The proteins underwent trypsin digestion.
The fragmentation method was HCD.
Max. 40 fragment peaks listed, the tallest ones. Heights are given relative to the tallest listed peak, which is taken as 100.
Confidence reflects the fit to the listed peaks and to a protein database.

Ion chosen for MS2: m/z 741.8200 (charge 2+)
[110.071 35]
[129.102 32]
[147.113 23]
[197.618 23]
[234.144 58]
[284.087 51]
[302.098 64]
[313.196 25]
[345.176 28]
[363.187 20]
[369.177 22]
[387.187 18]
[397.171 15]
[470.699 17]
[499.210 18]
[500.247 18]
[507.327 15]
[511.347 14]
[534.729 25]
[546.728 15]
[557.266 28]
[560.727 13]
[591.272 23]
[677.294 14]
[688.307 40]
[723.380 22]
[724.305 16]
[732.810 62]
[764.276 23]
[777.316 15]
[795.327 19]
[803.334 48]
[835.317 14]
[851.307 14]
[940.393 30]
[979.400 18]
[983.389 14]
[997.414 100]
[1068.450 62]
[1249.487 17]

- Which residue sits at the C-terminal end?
  K (lysine).

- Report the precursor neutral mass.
  Using (m/z − 1.00728) × 2, the mass is 1481.625 Da.

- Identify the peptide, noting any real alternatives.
  EGDLAGHDMGHESK
Match probability: 0.90

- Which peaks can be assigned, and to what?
  147.113 -> y1, 234.144 -> y2, 363.187 -> y3, 500.247 -> y4, 557.266 -> y5, 688.307 -> y6, 803.334 -> y7, 940.393 -> y8, 470.699 -> y8^2, 997.414 -> y9, 499.210 -> y9^2, 1068.450 -> y10, 534.729 -> y10^2, 591.272 -> y11^2, 677.294 -> y13^2, 302.098 -> b3, 795.327 -> b8, 983.389 -> b10, 560.727 -> b11^2, 1249.487 -> b12, 129.102 -> y1-H2O, 345.176 -> y3-H2O, 979.400 -> y9-H2O, 284.087 -> b3-H2O, 397.171 -> b4-H2O, 777.316 -> b8-H2O, 732.810 -> parent-H2O^2, 110.071 -> immonium H

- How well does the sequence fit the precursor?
  A theoretical m/z of 741.8175 puts the error at +3.3 ppm.

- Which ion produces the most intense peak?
  The m/z 997.414 peak is y9, meaning the last 9 residues (GHDMGHESK), charge 1+.

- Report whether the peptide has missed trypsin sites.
  None present.

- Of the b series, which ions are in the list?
  b3, b8, b10, b11 and b12.